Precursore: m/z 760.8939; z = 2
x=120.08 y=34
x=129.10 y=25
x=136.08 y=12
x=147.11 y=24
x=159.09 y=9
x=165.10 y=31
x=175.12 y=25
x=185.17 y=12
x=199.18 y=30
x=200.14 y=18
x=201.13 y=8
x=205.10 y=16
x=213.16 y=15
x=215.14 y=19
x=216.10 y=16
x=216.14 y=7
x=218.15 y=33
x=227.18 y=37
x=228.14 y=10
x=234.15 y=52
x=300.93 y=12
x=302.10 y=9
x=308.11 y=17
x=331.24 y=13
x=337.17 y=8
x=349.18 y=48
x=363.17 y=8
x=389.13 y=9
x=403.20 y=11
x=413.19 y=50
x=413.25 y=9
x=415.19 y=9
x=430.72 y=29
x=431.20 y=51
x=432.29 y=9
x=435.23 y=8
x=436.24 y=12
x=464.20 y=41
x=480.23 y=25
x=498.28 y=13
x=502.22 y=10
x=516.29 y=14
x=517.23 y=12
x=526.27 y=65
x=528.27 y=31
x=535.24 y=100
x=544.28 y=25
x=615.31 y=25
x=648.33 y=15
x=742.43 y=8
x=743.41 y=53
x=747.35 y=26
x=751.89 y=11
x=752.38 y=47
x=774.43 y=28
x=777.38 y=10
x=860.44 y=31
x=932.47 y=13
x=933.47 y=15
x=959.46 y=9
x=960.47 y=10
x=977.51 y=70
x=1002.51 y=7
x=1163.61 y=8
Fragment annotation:
752.38,precursor-NH3^2
120.08,imm F
774.43,y7
747.35,b6
615.31,y5-NH3
175.12,y1
751.89,precursor-H2O^2
159.09,imm W
1002.51,b9
Possible peptides:
1) RAQEFDAALWGTR [about even, 50%]
2) none of these [about even, 50%]
Precursor neutral mass: 1519.773 Da

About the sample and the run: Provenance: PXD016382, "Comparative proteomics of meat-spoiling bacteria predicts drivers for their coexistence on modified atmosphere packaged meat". Proteins were cut into peptides with trypsin. Fragment spectra were generated by HCD and measured on Q Exactive HF-X.